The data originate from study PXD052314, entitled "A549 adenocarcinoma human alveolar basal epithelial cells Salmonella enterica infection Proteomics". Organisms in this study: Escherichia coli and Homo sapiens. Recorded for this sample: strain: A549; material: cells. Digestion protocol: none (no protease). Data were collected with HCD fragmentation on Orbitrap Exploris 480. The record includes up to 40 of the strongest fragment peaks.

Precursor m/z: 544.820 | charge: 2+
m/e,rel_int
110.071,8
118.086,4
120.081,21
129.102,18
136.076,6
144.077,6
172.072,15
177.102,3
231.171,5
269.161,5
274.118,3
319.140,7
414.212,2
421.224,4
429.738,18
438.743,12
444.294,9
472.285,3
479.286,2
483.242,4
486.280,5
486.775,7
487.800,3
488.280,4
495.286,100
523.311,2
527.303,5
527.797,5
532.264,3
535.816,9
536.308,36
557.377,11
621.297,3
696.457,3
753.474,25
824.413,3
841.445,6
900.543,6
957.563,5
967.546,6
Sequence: NGFGRIGRLV (prob. 0.50) / NGFGRIGRIV (prob. 0.50)
Mass alone cannot separate the I and L versions.
Fragment annotation, taking the likeliest candidate: precursor-NH3++ 536.308, y7-NH3 753.474, imm F 120.081, b8++ 429.738, b2 172.072, y5 557.377, precursor-H2O++ 535.816, y4 444.294, b3 319.140, y8-NH3 900.543, b8-NH3 841.445, a2 144.077, b9++ 486.280, y2 231.171, y9-NH3 957.563, y1 118.086, b8-NH3++ 421.224, b5 532.264, y9++ 487.800, y6-NH3 696.457, y9-NH3++ 479.286